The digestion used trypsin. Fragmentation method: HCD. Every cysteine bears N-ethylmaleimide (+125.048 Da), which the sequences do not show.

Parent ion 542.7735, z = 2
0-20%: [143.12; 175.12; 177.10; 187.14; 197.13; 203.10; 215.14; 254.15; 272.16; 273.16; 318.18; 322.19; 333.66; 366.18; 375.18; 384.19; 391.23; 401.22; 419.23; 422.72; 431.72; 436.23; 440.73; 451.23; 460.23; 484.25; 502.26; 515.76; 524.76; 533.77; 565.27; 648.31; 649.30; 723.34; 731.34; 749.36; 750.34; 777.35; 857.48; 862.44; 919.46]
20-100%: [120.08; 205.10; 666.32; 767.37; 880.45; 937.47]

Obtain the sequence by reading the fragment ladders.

With m/z 542.7735 and charge 2+, the precursor has a neutral mass of 1083.532 Da.

From the C-terminus, the y series, with water plus one proton (19.018) as its origin:
y1 175.12: +156.10 = R
y2 322.19: +147.07 = F
y3 436.23: +114.04 = N
y4 565.27: +129.04 = E
y5 666.32: +101.05 = T
y6 767.37: +101.05 = T
y7 880.45: +113.08 = L/I
y8 937.47: +57.02 = G
From the last y ion to the whole peptide (MH+): 147.07 = F

Starting from a proton (1.007), the b series reads from the N-terminus:
b2 205.10: +204.09 = maybe F + G; order not shown
b3 318.18: +113.08 = L/I
b4 419.23: +101.05 = T

The sequence assigned to this spectrum is FGLTTENFR, and its computed mass is 1083.535 Da. Telling L from I takes more than these masses.

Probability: 0.99
Explained peaks: {"y1": 175.12, "y2": 322.19, "y3": 436.23, "y4": 565.27, "y5": 666.32, "y5(2+)": 333.66, "y6": 767.37, "y6(2+)": 384.19, "y7": 880.45, "y7(2+)": 440.73, "y8": 937.47, "b2": 205.10, "b3": 318.18, "b4": 419.23, "y5-H2O": 648.31, "y6-H2O": 749.36, "y6-NH3": 750.34, "y6-H2O(2+)": 375.18, "y7-H2O": 862.44, "y7-H2O(2+)": 431.72, "y8-H2O": 919.46, "y8-H2O(2+)": 460.23, "b4-H2O": 401.22, "b5-H2O": 502.26, "a2": 177.10, "a4": 391.23, "prec-H2O(2+)": 533.77, "internal-LT-CO": 187.14, "internal-LT-H2O": 197.13, "internal-TT": 203.10, "internal-LT": 215.14, "internal-GLT-H2O": 254.15, "internal-GLT": 272.16, "F immonium": 120.08}